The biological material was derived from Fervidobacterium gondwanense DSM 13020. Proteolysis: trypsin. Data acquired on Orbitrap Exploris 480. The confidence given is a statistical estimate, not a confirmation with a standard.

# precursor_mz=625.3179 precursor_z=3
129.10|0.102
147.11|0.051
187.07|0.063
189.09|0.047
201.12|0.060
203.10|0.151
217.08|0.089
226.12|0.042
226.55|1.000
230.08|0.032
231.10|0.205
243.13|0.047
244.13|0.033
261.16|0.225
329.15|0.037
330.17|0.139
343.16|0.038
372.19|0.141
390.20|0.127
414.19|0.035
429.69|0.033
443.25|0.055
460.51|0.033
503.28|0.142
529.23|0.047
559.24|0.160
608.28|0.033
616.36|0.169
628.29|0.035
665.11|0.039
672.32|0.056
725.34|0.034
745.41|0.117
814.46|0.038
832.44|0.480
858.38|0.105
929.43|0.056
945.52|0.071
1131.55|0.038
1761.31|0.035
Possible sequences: {"TEVNDLADAISELLENK": 0.99}
Monoisotopic mass: 1872.9317 Da
Backbone bonds with an ion: 13 of 16
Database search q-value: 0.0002
Protein match: Trehalose synthase (ADP-glucose) (SAMN02745226_00050, A0A1M7RRU2)
Organism: Fervidobacterium gondwanense
Precursor neutral mass: 1872.932 Da
Labelled peaks:
129.10,y1-18
147.11,y1
187.07,internal AD
189.09,internal SE-28
201.12,internal IS
203.10,a2
217.08,internal SE
230.08,internal ND
231.10,b2
243.13,internal EL
244.13,y2-17
261.16,y2
329.15,internal VND
330.17,b3
343.16,internal EVN
372.19,y3-18
390.20,y3
414.19,internal NDLA
443.25,internal ISEL
503.28,y4
559.24,b5
616.36,y5
672.32,b6
745.41,y6
832.44,y7
858.38,b8
945.52,y8